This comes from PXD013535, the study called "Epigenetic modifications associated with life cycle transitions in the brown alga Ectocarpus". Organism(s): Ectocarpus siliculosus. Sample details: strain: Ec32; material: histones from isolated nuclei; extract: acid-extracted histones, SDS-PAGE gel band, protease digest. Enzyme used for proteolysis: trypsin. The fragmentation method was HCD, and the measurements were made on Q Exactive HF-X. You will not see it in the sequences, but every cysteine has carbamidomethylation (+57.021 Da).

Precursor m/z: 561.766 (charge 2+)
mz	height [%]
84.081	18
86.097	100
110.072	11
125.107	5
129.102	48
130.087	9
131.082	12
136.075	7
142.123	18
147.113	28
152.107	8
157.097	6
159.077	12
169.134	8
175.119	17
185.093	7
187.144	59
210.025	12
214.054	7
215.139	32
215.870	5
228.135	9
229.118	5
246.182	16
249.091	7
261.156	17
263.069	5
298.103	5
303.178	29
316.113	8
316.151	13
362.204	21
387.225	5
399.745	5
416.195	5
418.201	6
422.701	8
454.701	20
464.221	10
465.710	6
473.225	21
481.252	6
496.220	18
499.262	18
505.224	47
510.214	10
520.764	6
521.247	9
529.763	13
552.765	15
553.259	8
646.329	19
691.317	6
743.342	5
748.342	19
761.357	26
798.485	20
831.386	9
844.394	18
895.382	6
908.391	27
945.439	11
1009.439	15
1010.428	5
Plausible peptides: {"LTM(+15.99)DFHTNK": "99%"}
Chemical formula: C48H75N13O16S
Matched intensity: 65%
Protein match: 40S ribosomal protein S17 (Esi_0035_0049, D7FYT5)
Organism: Ectocarpus siliculosus
Precursor neutral mass: 1121.517 Da
Order taken from the database: none
Fragment ions:
147.113: y1
261.156: y2
362.204: y3
499.262: y4
646.329: y5
761.357: y6
908.391: y7
454.701: y7++
1009.439: y8
505.224: y8++
215.139: b2
129.102: y1-H2O
130.087: y1-NH3
481.252: y4-H2O
743.342: y6-H2O
844.394: y7-CH4SO
422.701: y7-CH4SO++
945.439: y8-CH4SO
473.225: y8-CH4SO++
496.220: y8-H2O++
187.144: a2
529.763: precursor-CH4SO++
552.765: precursor-H2O++
249.091: internal TM(+15.99)
263.069: internal M(+15.99)D
84.081: imm(K-NH3)
86.097: imm(L/I)
110.072: imm(H)